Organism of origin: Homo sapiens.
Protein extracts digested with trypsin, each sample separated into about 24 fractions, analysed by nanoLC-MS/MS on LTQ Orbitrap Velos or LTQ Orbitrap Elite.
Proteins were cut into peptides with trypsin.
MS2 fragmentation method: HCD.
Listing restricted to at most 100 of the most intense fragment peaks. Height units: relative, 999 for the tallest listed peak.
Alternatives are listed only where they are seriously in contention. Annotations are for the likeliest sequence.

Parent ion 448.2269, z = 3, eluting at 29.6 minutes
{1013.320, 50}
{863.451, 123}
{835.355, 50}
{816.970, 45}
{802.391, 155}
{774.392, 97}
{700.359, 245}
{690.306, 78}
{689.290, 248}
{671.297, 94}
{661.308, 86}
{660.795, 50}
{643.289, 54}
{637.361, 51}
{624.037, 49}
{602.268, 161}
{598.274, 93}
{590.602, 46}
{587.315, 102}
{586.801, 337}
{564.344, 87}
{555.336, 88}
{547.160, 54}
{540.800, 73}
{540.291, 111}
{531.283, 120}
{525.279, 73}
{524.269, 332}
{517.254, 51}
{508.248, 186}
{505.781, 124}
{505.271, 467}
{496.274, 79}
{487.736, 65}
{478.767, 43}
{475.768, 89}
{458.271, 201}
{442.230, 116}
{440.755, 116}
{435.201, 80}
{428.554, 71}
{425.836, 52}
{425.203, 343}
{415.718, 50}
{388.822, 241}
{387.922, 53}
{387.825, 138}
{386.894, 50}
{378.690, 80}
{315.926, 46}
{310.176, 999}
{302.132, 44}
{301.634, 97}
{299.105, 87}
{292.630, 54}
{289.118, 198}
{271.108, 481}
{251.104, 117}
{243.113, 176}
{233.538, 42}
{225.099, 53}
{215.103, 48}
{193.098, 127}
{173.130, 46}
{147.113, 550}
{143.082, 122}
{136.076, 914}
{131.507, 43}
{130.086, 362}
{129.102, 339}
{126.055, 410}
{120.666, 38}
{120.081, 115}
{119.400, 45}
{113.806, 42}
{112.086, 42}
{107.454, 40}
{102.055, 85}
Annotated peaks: 147.113 (y1); 310.176 (y2); 425.203 (y3); 524.269 (y4); 637.361 (y5); 440.755 (y7^2); 505.271 (y8^2); 586.801 (y9^2); 517.254 (b8^2); 129.102 (y1-H2O); 130.086 (y1-NH3); 863.451 (y7-NH3); 496.274 (y8-H2O^2); 602.268 (b4-NH3); 301.634 (b4-NH3^2); 689.290 (b5-NH3); 508.248 (b8-H2O^2); 143.082 (a1); 442.230 (precursor-H2O^3); 215.103 (internal-VD); 102.055 (imm(E)); 112.086 (imm(R-NH3)); 136.076 (imm(Y))
Peptide: (+42.01)-QYERSIVDYK
Match confidence: 99%
Next best: none close
Modifications: acetylation on the N-terminus
Molecular formula: C60H91N15O20
Theoretical neutral mass: 1341.6565 Da
Share of listed intensity explained: 53%
Protein match: Alpha-actinin-4 (ACTN4, O43707)
Residues: 692-701
Taxon: Homo sapiens
Measured neutral mass: 1341.659 Da